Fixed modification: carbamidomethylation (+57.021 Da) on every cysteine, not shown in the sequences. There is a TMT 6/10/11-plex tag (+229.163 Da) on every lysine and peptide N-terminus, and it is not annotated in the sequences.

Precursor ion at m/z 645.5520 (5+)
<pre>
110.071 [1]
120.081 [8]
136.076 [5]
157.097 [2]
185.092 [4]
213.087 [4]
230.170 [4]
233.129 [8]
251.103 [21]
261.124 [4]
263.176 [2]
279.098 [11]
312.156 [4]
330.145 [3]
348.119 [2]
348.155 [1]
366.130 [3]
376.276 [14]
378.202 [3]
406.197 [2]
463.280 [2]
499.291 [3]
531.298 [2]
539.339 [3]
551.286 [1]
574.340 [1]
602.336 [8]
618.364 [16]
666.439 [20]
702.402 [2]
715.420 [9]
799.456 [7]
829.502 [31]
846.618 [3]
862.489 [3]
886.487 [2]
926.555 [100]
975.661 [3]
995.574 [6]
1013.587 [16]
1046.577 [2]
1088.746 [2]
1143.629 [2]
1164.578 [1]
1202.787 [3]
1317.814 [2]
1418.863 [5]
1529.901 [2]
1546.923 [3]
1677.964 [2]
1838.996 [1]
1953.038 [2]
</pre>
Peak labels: imm. F 120.081 | whole tag 230.170 | y1 376.276 | b3 531.298 | a4 574.340 | b4 602.336 | b5 715.420 | y3 846.618 | b6 862.489 | y4 975.661 | y5 1088.746 | y6 1202.787 | y7 1317.814 | y8 1418.863 | y9-NH3 1529.901 | y9 1546.923 | y10 1677.964
Call: DVSALFPDVVNCMQTDNLELKK
Confidence: 0.99
Precursor mass error: -0.0 ppm; Intensity explained: 20%; Protein match: AP-1 complex subunit beta-1 (AP1B1, Q10567); Location: 46-67; Taxon: Homo sapiens; Stretches of unproven order: D1-S3, P7-C12, L20-K21

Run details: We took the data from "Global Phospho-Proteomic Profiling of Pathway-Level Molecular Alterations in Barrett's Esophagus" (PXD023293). Species of origin: Homo sapiens. Proteins were digested with trypsin. What were the spectra measured on? Q Exactive HF-X. These are deconvoluted peaks, so an ion of higher charge, the precursor included, can appear at its 1+ m/z.